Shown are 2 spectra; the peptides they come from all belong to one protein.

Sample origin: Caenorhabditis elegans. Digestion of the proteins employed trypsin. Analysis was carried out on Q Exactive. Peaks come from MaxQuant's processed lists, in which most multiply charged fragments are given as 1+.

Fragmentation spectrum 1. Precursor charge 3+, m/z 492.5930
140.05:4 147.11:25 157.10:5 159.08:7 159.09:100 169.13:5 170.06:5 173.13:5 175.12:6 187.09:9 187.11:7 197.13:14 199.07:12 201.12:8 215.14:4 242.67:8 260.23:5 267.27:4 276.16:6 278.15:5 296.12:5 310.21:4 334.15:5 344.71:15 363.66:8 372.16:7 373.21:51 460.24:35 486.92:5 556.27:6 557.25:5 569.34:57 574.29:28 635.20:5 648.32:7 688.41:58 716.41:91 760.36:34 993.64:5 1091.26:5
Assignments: 147.11: y1 | 276.16: y2 | 373.21: y3 | 187.11: y3²⁺ | 460.24: y4 | 574.29: y5 | 760.36: y6 | 569.34: b5 | 716.41: b6 | 556.27: y5-H2O | 688.41: a6 | 486.92: parent-NH3³⁺ | 334.15: internal-FW | 159.09: W immonium
Peptide call: IREIGFWNSPEK
Match confidence: near certain

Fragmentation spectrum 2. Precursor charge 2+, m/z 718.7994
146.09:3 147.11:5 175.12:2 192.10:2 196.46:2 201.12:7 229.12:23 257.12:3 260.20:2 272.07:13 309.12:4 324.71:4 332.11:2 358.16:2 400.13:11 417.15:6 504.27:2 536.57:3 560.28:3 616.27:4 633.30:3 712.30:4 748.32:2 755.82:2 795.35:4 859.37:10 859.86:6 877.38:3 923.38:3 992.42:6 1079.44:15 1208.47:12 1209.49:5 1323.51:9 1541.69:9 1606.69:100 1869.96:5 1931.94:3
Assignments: 147.11: y1 | 260.20: y2 | 504.27: y4 | 633.30: y5 | 748.32: y6 | 877.38: y7 | 992.42: y8 | 1079.44: y9 | 1208.47: y10 | 1323.51: y11 | 229.12: b2 | 358.16: b3 | 859.37: y7-H2O | 201.12: a2 | 332.11: internal-DES
Peptide call: LDESDEDEDELK
Match confidence: near certain

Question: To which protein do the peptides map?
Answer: F-box domain-containing protein (CELE_Y32B12B.2, Q9XX35).

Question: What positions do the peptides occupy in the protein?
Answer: IREIGFWNSPEK (287-298), LDESDEDEDELK (726-737).

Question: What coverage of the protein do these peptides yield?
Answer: 24 of 812 amino acid residues (3%).